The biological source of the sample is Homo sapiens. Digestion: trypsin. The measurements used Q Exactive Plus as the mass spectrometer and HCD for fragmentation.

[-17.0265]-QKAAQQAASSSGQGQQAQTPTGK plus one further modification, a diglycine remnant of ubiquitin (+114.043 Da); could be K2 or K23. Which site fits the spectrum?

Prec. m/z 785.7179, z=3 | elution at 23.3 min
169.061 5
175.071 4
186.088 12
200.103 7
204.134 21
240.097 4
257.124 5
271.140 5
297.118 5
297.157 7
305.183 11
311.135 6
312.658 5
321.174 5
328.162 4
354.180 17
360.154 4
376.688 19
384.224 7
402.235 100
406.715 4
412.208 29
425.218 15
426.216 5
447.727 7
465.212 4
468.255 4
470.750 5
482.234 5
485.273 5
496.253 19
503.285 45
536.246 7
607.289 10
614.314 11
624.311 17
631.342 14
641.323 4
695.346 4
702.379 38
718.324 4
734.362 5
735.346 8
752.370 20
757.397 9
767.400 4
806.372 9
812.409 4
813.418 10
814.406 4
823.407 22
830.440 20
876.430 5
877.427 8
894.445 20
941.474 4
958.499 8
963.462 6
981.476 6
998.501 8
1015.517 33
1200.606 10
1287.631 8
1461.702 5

The site that agrees with y(4) at 402.235, y(5) at 503.285 and y(7) at 702.379 is K2 and not K23. The modification is assigned to K2: [-17.0265]-QK[+114.0429]AAQQAASSSGQGQQAQTPTGK.

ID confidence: almost certain
Peak identities: 402.24 = y(4), 503.29 = y(5), 702.38 = y(7), 1015.52 = y(10), 412.21 = b(7)²⁺, 823.41 = b(7), 204.13 = y(2), 830.44 = y(8), 894.45 = b(8), 752.37 = b(6), 376.69 = b(6)²⁺, 496.25 = b(4), 354.18 = b(2), 624.31 = b(5), 425.22 = b(3), 631.34 = y(6), 186.09 = int GQ, 305.18 = y(3), 614.31 = y(6)-NH3, 607.29 = b(5)-NH3, 813.42 = y(8)-NH3, 1200.61 = y(12), 806.37 = b(7)-NH3, 735.35 = b(6)-NH3, 877.43 = b(8)-NH3, 1287.63 = y(13), 958.50 = y(9), 998.50 = y(10)-NH3, 384.22 = y(4)-H2O, 200.10 = int AQ, 447.73 = b(8)²⁺, 981.48 = b(9), 963.46 = b(9)-H2O, 876.43 = b(8)-H2O, 1461.70 = y(15), 734.36 = b(6)-H2O, 470.75 = y(9)-H2O²⁺, 257.12 = int QQ, 485.27 = y(5)-H2O, 271.14 = int AAQ, 312.66 = b(5)²⁺, 482.23 = b(9)-H2O²⁺, 175.07 = int SS, 468.26 = a(4), 360.15 = int SSGQ, 406.72 = y(8)-H2O²⁺, 941.47 = y(9)-NH3, 328.16 = int AQQ